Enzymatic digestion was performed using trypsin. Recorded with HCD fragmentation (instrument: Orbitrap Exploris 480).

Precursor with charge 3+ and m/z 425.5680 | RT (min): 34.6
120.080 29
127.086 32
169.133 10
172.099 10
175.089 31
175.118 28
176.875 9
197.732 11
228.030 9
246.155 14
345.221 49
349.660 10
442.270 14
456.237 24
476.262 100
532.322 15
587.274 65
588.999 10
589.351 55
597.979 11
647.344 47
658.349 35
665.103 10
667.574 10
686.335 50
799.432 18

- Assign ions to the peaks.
  - 175.118: y1
- 246.155: y2
- 345.221: y3
- 456.237: b4
- 476.262: y4
- 587.274: b5
- 589.351: y5
- 658.349: a6
- 686.335: b6
- 799.432: b7

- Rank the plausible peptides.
  MRPAMVLMVAR (99%)

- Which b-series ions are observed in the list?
  b4, b5, b6 and b7.

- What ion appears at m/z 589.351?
  m/z 589.351 represents y5, namely the last 5 residues (LMVAR), charge 1+.